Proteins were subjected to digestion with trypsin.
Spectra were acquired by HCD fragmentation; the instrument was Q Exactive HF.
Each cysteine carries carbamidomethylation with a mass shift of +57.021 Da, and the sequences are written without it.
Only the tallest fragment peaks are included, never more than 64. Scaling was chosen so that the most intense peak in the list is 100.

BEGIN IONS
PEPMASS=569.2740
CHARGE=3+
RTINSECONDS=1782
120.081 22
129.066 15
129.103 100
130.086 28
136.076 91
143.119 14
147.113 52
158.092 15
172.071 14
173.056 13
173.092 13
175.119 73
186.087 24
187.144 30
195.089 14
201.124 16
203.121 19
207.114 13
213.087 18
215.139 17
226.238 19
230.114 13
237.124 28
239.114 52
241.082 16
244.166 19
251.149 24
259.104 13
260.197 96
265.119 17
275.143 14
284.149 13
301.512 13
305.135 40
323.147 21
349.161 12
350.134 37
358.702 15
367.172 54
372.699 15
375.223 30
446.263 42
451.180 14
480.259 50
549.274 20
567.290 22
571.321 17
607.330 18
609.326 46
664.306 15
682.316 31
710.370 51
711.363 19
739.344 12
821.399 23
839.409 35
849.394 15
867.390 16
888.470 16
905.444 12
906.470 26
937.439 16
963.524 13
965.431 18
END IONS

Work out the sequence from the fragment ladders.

The precursor, m/z 569.2740 with charge state 3+, has neutral mass 1704.800 Da.

y series, read from the C-terminus, beginning at water plus a proton (19.018):
y1 147.113: +128.095 = K
y2 260.197: +113.084 = L/I
y3 375.223: +115.026 = D
y4 446.263: +71.040 = A
y5 609.326: +163.063 = Y
y6 710.370: +101.044 = T
y7 839.409: +129.039 = E
Delta mass, final y ion to intact peptide (MH+): 866.40 = a gap, not read here

Beginning at a proton (1.007), read the b ions from the N-terminus:
b2 239.114: +238.107 = a gap that fits H + T (order open)
b3 367.172: +128.058 = Q
b4 480.259: +113.087 = L/I
b5 567.290: +87.031 = S
b6 682.316: +115.026 = D
b7 739.344: +57.028 = G
b8 867.390: +128.046 = Q

From these steps alone: [gap 238.107]QLSDGQETYADLK. Any L could be I.

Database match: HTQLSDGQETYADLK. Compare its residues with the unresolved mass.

HT weighs 238.107, for the gap of 238.107.
Whole peptide: calculated 1704.795 Da, measured 1704.800.

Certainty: 99%
Fragment annotation: 129.10 [y1-H2O]; 260.20 [y2]; 136.08 [Imm-Y]; 367.17 [b3]; 147.11 [y1]; 239.11 [b2]; 710.37 [y6]; 480.26 [b4]; 609.33 [y5]; 446.26 [y4]; 350.13 [int. YAD]; 839.41 [y7]; 682.32 [b6]; 375.22 [y3]; 130.09 [y1-NH3]; 237.12 [int. TY-CO]; 186.09 [int. GQ]; 821.40 [y7-H2O]; 567.29 [b5]; 549.27 [b5-H2O]; 265.12 [int. TY]; 867.39 [b8]; 201.12 [int. LS]; 849.39 [b8-H2O]; 664.31 [b6-H2O]; 158.09 [int. GQ-CO]; 275.14 [b5-H2O++]; 451.18 [int. TYAD]; 284.15 [b5++]; 173.06 [int. DG]; 230.11 [int. TQ]; 349.16 [b3-H2O]; 739.34 [b7]